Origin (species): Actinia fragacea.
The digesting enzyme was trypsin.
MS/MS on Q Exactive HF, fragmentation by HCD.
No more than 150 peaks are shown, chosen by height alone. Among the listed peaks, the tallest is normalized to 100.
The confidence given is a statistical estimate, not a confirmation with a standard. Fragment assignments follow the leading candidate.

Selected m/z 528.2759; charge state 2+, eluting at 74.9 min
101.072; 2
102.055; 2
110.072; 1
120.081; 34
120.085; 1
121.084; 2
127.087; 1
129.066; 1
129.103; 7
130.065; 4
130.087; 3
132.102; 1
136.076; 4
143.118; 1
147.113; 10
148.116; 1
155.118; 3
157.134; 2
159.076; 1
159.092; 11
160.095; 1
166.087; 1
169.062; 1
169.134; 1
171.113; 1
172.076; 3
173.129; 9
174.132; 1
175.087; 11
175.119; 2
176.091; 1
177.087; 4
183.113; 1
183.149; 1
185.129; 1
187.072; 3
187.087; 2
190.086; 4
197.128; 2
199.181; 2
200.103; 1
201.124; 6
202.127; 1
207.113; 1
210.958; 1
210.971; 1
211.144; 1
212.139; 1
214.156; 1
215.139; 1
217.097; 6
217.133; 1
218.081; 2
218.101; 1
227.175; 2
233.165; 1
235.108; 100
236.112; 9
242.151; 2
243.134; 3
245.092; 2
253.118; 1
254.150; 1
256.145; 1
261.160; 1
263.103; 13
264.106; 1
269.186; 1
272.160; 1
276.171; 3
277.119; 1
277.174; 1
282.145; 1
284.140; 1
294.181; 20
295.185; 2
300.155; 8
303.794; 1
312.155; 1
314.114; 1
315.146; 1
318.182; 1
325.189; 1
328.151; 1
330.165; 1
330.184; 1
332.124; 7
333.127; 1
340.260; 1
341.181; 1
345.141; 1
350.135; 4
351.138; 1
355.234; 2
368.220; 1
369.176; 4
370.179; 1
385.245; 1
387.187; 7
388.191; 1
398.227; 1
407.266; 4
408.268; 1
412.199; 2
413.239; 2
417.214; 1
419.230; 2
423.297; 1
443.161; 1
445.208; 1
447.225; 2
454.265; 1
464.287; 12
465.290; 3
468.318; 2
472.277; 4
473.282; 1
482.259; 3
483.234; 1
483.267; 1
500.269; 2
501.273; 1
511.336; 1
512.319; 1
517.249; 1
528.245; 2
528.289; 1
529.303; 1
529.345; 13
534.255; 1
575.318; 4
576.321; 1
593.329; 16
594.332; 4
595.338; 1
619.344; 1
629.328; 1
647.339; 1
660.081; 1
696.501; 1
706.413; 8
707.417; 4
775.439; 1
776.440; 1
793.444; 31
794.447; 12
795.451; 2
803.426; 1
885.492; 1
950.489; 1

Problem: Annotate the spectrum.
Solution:
147.11: y1 +K
294.18: y2 +F
407.27: y3 +L
464.29: y4 +G
593.33: y5 +E
706.41: y6 +I
793.44: y7 +S
263.10: b2 +DF
350.14: b3 +S
129.10: y1-H2O
130.09: y1-NH3
276.17: y2-H2O
575.32: y5-H2O
775.44: y7-H2O
245.09: b2-H2O
332.12: b3-H2O
445.21: b4-H2O
235.11: a2
143.12: int. GL-CO
159.08: int. EG-CO
169.06: int. EG-H2O
171.11: int. GL
173.13: int. SI-CO
183.11: int. SI-H2O
187.07: int. EG
201.12: int. SI
215.14: int. IE-CO
233.17: int. LF-CO
243.13: int. IE
261.16: int. LF
282.15: int. IEG-H2O
300.16: int. IEG
312.16: int. SIE-H2O
318.18: int. GLF
330.17: int. SIE
387.19: int. SIEG
413.24: int. IEGL
447.23: int. EGLF
102.06: imm E
120.08: imm F
121.08: imm F M+1
148.12: y1 M+1
174.13: int. SI-CO M+1
202.13: int. SI M+1
236.11: a2 M+1
264.11: b2 M+1
277.17: y2-H2O M+1
295.19: y2 M+1
333.13: b3-H2O M+1
351.14: b3 M+1
388.19: int. SIEG M+1
408.27: y3 M+1
465.29: y4 M+1
576.32: y5-H2O M+1
594.33: y5 M+1
595.34: y5 M+2
707.42: y6 M+1
776.44: y7-H2O M+1
794.45: y7 M+1
795.45: y7 M+2

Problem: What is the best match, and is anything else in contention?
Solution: DFSIEGLFK
Certainty: 0.99

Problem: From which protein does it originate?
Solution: Bifunctional epoxide hydrolase 2-like (LOC116301187, A0A6P8IH33, Actinia tenebrosa), residues 83 to 91.

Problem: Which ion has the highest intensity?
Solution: The peak at m/z 235.108 is the ion a2, which here means the first 2 residues (DF), charge 1+, minus CO.